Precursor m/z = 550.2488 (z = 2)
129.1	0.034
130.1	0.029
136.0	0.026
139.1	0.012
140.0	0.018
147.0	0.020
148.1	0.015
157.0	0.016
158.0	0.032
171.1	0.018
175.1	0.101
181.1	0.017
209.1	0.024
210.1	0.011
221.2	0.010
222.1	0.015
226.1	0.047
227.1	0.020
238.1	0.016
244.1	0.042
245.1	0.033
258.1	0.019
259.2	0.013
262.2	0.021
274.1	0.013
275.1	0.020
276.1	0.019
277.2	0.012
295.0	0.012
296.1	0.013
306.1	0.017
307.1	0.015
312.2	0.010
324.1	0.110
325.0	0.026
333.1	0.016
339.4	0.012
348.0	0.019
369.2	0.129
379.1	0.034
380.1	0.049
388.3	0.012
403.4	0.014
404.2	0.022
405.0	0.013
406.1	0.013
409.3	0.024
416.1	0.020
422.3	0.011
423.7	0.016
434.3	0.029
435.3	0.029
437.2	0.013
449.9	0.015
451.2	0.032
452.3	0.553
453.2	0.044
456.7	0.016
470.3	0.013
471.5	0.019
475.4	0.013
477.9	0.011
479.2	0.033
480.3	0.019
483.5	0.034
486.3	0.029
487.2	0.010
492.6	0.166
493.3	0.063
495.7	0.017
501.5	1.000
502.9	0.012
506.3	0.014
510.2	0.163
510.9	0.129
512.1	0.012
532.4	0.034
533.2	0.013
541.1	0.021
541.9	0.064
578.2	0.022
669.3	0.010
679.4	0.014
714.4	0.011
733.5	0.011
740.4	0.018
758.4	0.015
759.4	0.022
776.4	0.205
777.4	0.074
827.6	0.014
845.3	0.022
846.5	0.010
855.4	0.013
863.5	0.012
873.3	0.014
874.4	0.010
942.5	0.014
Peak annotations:
ion	m/z
a1	129.1
y1-NH3	158.0
y1	175.1
b2-H3PO4	226.1
y2-H2O	244.1
y2	262.2
b2	324.1
b3-NH3	404.2
y4	434.3
prec-H3PO4²⁺	501.5
y6	578.2
y8-NH3	759.4
y8	776.4
y8+i	777.4
y9-H3PO4	845.3
y9-H3PO4+i	846.5
Putative peptide: RS(+79.97)PTGSTASR (near certain)
Modified residues: phosphorylation on S2; Elemental formula: C39H71N16O19P; Error: +1.0 ppm; Explained intensity: 41%; Protein match: CLIP-associating protein 1 (Clasp1, Q80TV8)

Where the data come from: The sample derives from Mus musculus. The data come from Orbitrap Fusion Lumos. Fragment tolerance: 0.5 m/z.